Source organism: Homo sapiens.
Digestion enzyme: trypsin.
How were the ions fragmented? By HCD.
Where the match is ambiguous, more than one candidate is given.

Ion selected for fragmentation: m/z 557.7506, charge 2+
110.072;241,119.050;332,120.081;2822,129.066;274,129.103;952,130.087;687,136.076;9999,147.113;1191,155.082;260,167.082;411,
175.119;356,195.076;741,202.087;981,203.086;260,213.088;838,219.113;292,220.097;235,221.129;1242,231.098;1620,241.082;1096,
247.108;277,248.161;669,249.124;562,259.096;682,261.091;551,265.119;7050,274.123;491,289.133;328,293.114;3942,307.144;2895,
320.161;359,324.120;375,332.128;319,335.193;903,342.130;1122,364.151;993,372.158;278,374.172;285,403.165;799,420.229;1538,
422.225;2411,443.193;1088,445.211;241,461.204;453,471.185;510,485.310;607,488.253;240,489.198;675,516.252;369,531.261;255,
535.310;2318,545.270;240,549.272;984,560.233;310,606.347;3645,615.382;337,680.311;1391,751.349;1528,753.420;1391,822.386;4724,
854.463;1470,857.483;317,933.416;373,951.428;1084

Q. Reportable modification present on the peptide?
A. Yes, it bears carbamidomethylation on C8.

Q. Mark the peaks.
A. y1-H2O+ = 129.103; y1-NH3+ = 130.087; Imm-Y = 136.076; y1+ = 147.113; internal-AM = 203.086; internal-ME = 261.091; a2+ = 265.119; internal-LC[Carbamidomethyl] = 274.123; y2-H2O+ = 289.133; b2+ = 293.114; y2+ = 307.144; internal-AME = 332.128; b3+ = 364.151; internal-MEL = 374.172; internal-ELC[Carbamidomethyl] = 403.165; y3+ = 420.229; internal-AMEL = 445.211; y4-H2O+ = 531.261; y4+ = 549.272; y5+ = 680.311; y6+ = 751.349; y7+ = 822.386; y8-H2O+ = 933.416; y8+ = 951.428

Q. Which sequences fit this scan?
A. YEAAMELC[Carbamidomethyl]K (confident)
Apparently also in the isolation window: EETFALSSTK, 2+, precursor 556.78. Ions: y2+ = 248.161; y3+ = 335.193; y4+ = 422.225; y5+ = 535.310; y6+ = 606.347; y7+ = 753.420; y8+ = 854.463